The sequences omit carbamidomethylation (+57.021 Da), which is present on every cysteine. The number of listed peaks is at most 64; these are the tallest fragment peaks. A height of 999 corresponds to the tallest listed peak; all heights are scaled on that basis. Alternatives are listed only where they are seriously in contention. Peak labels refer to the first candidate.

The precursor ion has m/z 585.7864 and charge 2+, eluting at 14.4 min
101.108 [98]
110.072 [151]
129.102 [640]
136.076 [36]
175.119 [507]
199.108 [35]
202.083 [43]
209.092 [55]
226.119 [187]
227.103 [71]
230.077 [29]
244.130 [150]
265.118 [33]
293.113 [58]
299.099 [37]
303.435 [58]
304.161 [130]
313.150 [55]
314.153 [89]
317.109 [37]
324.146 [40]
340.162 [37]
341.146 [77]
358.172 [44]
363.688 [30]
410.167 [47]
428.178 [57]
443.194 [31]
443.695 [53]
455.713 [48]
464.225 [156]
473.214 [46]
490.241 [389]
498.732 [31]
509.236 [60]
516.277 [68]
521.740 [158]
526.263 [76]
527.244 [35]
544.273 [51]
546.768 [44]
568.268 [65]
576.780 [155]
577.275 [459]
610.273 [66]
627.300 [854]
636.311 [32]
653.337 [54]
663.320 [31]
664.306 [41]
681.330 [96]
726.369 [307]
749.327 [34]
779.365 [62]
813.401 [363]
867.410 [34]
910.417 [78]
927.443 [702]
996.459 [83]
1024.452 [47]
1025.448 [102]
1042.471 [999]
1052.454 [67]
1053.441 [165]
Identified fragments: y1 +R (175.119), y2 +E (304.161), y3 +W (490.241), y4 +H (627.300), y4 2+ (314.153), y5 +V (726.369), y5 2+ (363.688), y6 +S (813.401), y7 +N (927.443), y7 2+ (464.225), y8 +D (1042.471), y8 2+ (521.740), b2 +KD (244.130), b3 +N (358.172), b5 +SV (544.273), b6 +H (681.330), b7 +W (867.410), b8 +E (996.459), b8 2+ (498.732), y3-NH3 (473.214), y4-NH3 (610.273), y7-NH3 (910.417), y7-NH3 2+ (455.713), y8-H2O (1024.452), y8-NH3 (1025.448), b2-H2O (226.119), b2-NH3 (227.103), b3-H2O (340.162), b3-NH3 (341.146), b4-NH3 (428.178), b5-H2O (526.263), b5-NH3 (527.244), b6-H2O (663.320), b6-NH3 (664.306), a1 (101.108), a5 (516.277), a6 (653.337), p-H2O 2+ (576.780), p-NH3 2+ (577.275), internal NS (202.083), internal DN (230.077), internal DNS-H2O (299.099), internal DNS (317.109), internal HW (324.146), imm(H) (110.072)
Peptide call: KDNSVHWER
Confidence: 0.99
Modified residues: none; Chemical formula: C50H75N17O16; Calculated monoisotopic mass: 1169.5578 Da; Protein: Alpha-2-macroglobulin (A2M, P01023); Location: 1177-1185; Neutral mass: 1169.558 Da; Residues the ladder does not order: none

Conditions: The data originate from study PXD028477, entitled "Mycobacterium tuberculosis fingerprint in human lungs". The study covers Homo sapiens and Mycobacterium tuberculosis H37Rv. Conditions of this sample: material: exhaled breath condensate; extract: total protein, trypsin digest. Digested with trypsin. Mass spectrometer used: Q Exactive HF-X.